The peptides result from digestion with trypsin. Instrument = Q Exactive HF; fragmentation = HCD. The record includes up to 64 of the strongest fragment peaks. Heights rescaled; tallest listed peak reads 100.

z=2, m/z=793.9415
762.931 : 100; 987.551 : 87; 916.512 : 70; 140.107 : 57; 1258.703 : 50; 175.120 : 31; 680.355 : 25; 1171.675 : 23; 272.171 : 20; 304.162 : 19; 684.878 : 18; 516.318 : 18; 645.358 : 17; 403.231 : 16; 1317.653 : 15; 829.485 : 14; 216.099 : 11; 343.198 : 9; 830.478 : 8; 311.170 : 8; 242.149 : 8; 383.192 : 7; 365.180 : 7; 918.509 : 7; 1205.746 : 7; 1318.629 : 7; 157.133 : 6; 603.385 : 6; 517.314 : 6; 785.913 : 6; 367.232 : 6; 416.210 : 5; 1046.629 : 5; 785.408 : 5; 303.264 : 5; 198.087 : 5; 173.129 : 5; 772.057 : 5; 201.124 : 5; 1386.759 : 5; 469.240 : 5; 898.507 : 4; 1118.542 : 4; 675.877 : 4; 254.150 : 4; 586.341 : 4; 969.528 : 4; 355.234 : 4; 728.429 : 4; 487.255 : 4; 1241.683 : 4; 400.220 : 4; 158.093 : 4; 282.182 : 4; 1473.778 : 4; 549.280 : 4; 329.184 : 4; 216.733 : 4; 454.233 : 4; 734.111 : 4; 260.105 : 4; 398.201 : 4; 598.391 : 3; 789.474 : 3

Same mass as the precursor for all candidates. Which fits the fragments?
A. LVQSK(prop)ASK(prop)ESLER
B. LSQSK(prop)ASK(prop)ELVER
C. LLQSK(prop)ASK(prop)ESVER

Choose B, LSQSK(prop)ASK(prop)ELVER. b and y ions that find a matching peak: 3 for A, 16 for B and 5 for C.

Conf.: 90%
Matched peaks: y(1) at 175.120, y(2) at 304.162, y(3) at 403.231, y(4) at 516.318, y(5) at 645.358, y(6) at 829.485, y(7) at 916.512, y(8) at 987.551, y(9) at 1171.675, y(9)²⁺ at 586.341, y(10) at 1258.703, y(11) at 1386.759, y(12) at 1473.778, b(2) at 201.124, b(3) at 329.184, b(4) at 416.210, y(1)-NH3 at 158.093, y(7)-H2O at 898.507, y(8)-H2O at 969.528, y(10)-NH3 at 1241.683, y(11)-H2O²⁺ at 684.878, b(3)-H2O at 311.170, b(4)-H2O at 398.201, a(2) at 173.129, int(SQ-H2O) at 198.087, int(SQ) at 216.099, int(SK(prop)A) at 343.198, int(QSK(prop)) at 400.220, int(SQSK(prop)) at 487.255